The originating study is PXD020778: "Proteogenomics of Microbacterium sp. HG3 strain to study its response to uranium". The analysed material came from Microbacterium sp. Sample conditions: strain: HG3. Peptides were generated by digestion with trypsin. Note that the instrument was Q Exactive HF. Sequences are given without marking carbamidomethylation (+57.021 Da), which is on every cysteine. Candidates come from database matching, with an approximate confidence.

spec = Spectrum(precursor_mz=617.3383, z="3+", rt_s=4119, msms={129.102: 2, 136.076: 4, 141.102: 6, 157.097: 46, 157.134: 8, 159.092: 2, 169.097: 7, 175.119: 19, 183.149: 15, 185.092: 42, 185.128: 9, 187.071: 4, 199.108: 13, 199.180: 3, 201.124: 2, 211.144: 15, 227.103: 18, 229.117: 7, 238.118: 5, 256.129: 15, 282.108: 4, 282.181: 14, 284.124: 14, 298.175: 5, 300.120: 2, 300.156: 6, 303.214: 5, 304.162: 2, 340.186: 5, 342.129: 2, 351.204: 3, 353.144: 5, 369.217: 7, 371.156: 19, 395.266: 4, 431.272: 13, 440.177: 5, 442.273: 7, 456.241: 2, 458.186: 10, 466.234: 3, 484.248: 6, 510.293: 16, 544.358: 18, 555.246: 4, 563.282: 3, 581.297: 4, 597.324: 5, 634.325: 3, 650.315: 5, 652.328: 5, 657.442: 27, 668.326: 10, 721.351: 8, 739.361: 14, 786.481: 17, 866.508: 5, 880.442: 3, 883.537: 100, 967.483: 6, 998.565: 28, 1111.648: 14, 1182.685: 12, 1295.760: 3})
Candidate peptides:
  SPADSPLALDPELLQKR	98%
PTMs: none
Precursor mass error: -0.8 ppm
Intensity explained: 93%
Bond coverage: 15 of 16
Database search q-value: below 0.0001
Measured neutral mass: 1848.993 Da
Identified fragments: 141.102 int. PA-CO; 157.097 a2; 157.134 int. LA-CO; 169.097 int. PA; 175.119 y1; 183.149 int. PL-CO; 185.092 b2; 185.128 int. LA; 187.071 int. AD; 199.108 int. PE-CO; 201.124 int. LD-CO; 211.144 int. PL; 227.103 int. PE; 229.117 int. LD; 238.118 b3-H2O; 256.129 b3; 282.108 int. DSP-H2O; 282.181 int. PLA; 284.124 int. PAD; 298.175 int. SPL; 300.120 int. DSP; 300.156 int. ALD; 303.214 y2; 340.186 int. PEL; 342.129 int. DPE; 353.144 b4-H2O; 369.217 int. SPLA; 371.156 b4; 395.266 int. PLAL; 431.272 y3; 440.177 b5-H2O; 442.273 y7²⁺; 458.186 b5; 510.293 int. PLALD; 544.358 y4; 555.246 b6; 581.297 int. PADSPL; 650.315 b7-H2O; 657.442 y5; 668.326 b7; 721.351 b8-H2O; 739.361 b8; 786.481 y6; 866.508 y7-NH3; 883.537 y7; 967.483 b10; 998.565 y8; 1111.648 y9; 1182.685 y10; 1295.760 y11